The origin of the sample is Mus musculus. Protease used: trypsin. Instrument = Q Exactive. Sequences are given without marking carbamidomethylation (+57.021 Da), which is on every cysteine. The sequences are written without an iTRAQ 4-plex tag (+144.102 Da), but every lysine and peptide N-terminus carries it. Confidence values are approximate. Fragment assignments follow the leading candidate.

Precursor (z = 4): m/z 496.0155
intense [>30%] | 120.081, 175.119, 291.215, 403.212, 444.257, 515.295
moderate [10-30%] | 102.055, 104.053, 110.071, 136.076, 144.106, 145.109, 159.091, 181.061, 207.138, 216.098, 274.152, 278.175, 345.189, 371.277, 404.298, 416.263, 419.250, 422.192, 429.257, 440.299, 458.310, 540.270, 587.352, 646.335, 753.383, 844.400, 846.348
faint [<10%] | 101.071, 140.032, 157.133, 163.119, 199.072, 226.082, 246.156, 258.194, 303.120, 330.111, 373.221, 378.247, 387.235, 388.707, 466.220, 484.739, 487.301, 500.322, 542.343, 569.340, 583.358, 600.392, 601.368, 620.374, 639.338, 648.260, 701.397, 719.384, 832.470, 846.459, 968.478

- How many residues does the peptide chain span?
  16 residues.

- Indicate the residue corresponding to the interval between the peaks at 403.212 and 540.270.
  The interval measures 137.058 and matches histidine (H), residue mass 137.059.

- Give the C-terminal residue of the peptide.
  That is arginine (R).

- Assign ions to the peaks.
  101.071 imm. Q, 102.055 imm. E, 104.053 imm. M, 110.071 imm. H, 145.109 cleaved tag, 175.119 y1, 258.194 b1, 371.277 b2, 403.212 y3, 440.299 b3-18, 458.310 b3, 484.739 y8^2+, 540.270 y4, 569.340 b4-18, 587.352 b4, 639.338 y5, 701.397 b5, 753.383 y6, 968.478 y8

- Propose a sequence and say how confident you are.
  #1 ILSENQALSQNVHPMR (99%)

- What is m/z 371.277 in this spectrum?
  Peak at m/z 371.277, assigned b2: the first 2 residues (IL), charge 1+.

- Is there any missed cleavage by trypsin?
  No, none.